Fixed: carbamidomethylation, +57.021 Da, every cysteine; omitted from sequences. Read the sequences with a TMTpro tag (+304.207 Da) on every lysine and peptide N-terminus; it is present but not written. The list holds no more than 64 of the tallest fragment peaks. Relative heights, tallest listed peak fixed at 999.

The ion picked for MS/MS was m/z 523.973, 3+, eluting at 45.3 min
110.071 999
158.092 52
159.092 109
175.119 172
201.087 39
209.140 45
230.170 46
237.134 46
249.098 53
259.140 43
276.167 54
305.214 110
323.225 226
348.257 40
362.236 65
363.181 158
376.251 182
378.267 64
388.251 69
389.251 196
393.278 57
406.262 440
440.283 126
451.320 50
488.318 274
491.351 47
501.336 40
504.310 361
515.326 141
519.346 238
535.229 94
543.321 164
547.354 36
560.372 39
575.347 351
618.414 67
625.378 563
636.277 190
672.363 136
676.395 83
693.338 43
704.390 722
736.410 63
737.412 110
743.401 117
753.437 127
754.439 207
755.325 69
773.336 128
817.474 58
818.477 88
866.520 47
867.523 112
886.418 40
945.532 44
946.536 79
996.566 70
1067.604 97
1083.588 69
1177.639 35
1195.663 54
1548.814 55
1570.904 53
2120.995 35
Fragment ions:
110.071 immonium H
158.092 y1-NH3
175.119 y1
201.087 int(AE)
209.140 int(HV-CO)
237.134 int(HV)
259.140 y2-NH3
276.167 y2
305.214 cleaved tag
348.257 a1
376.251 b1
389.251 y3
488.318 y4
504.310 b2
547.354 a3
575.347 b3
625.378 y5
676.395 a4
704.390 b4
736.410 y6-NH3
753.437 y6
817.474 b5
866.520 y7
945.532 b6
1177.639 y10-NH3
Putative peptide: AQAEIQHVLTR, secure, 99%
Mods: only the fixed ones | Elemental formula: C62[13C]7H117N19[15N]2O20 | Monoisotopic mass: 1568.8959 Da | Matched intensity: 54% | Source protein: Sphingomyelin phosphodiesterase 2 (Smpd2, Q9ET64) | Position in protein: 385-395 | Organism: Rattus norvegicus | Order taken from the database: none

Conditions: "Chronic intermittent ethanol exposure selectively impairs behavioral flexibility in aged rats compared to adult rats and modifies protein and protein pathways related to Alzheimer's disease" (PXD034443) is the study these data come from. Source organism: Rattus norvegicus. Experimental condition: material: hippocampus; time: aged (70 weeks old at start); tmt mix: ethanol gavage and water gavage rats; fraction: 23. The sample was digested using trypsin. Measurements were performed with Q Exactive HF as the instrument.